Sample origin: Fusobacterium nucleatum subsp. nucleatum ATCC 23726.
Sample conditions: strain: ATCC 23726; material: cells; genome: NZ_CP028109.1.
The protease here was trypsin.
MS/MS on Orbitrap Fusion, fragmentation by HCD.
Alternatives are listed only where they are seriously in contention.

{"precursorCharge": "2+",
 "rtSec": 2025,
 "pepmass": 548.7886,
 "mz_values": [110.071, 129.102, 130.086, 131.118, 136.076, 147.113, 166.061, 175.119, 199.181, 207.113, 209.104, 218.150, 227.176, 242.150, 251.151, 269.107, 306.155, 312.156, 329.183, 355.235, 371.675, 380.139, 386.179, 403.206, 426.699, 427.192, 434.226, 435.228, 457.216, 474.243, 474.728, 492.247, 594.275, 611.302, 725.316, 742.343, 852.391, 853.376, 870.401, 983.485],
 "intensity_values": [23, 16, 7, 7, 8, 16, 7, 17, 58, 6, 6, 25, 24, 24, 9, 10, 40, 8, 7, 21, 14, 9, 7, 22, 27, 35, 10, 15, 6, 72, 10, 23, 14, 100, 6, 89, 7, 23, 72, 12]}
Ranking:
  ILQMHANNR (99%)
PTMs: none; Calculated mass: 1095.5607 Da; Mass error: +1.7 ppm; Matched intensity: 79%; Cleavages seen: 7 of 8; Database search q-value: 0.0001; Protein: Elongation factor G (fusA, Q8R602); Location: 357-365; Order not fixed by the main ion series: none
Matched peaks:
imm H 110.07
y1 175.12
a2 199.18
internal HA 209.10
b2 227.18
internal LQ 242.15
internal MH 269.11
y5++ 306.16
b3 355.24
y6++ 371.68
y3-NH3 386.18
y3 403.21
y7-NH3++ 427.19
y4-NH3 457.22
y4 474.24
y8++ 492.25
y5-NH3 594.28
y5 611.30
y6-NH3 725.32
y6 742.34
y7-NH3 853.38
y7 870.40
y8 983.49